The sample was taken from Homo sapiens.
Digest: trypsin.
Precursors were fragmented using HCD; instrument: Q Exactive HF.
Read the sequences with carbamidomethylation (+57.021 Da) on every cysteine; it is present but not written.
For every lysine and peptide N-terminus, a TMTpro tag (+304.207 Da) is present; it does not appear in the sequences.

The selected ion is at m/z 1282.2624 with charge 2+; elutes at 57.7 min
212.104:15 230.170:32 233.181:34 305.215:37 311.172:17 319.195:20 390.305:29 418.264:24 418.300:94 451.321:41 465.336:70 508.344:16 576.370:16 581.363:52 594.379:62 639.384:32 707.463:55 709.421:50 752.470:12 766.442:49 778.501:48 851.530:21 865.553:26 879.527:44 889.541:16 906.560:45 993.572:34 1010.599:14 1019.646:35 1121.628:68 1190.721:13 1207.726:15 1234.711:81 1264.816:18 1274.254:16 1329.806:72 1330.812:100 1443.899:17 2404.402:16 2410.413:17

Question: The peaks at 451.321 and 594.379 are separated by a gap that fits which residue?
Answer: The residue mass of glutamate (E) with methylation is 143.058, which matches the gap of 143.058.

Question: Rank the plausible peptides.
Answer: {"LYQGINQLPNVIQALE(+14.02)K": "high"}

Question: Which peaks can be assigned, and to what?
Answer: 212.104: internal-PN; 305.215: tag ion; 311.172: internal-PNV; 390.305: a1; 418.300: b1; 451.321: y1; 576.370: y2-H2O; 581.363: b2; 594.379: y2; 707.463: y3; 709.421: b3; 766.442: b4; 778.501: y4; 851.530: a5; 879.527: b5; 906.560: y5; 993.572: b6; 1019.646: y6; 1121.628: b7; 1234.711: b8; 1329.806: y9; 1330.812: y9 M+1

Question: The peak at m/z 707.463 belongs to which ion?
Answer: The ion y3 gives the peak at m/z 707.463; it corresponds to the last 3 residues (LEK), charge 1+.

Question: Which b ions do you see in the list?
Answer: b1, b2, b3, b4, b5, b6, b7 and b8.

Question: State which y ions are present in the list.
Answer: y1, y2, y3, y4, y5, y6 and y9.